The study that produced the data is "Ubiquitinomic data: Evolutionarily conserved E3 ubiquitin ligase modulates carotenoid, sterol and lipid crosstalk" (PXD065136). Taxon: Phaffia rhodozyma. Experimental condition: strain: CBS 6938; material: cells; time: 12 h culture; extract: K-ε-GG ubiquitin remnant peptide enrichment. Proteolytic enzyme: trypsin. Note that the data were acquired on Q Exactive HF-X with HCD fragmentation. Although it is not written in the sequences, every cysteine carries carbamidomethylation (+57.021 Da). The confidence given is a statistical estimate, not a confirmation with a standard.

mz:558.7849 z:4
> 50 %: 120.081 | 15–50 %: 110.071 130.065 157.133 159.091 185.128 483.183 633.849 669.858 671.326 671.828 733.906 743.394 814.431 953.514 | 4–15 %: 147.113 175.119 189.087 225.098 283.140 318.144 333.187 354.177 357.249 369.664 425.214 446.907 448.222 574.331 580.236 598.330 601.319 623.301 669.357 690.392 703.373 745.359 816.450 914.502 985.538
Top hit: HSEEPWSLAK(+114.04)HLEGALASR
Reliability: high
Theoretical neutral mass: 2231.1083 Da
Error: +1.0 ppm
Matched intensity: 34%
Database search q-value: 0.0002
Source protein: Abc transporter (A0A0F7SPL0)
Organism: Phaffia rhodozyma
Observed mass: 2231.110 Da
Order not shown by the fragments: H1-S2, G14-L16, A17-S18
Peak labels:
ion	m/z
imm. W	159.091
b_4	483.183
y_13^2	733.906
y_11^2	633.849
imm. H	110.071
y_9	953.514
y_7	703.373
b_5	580.236
y_6	574.331
y_8	816.450
y_12^2	690.392
y_10^2	598.330
b_2	225.098
y_1	175.119
y_3	333.187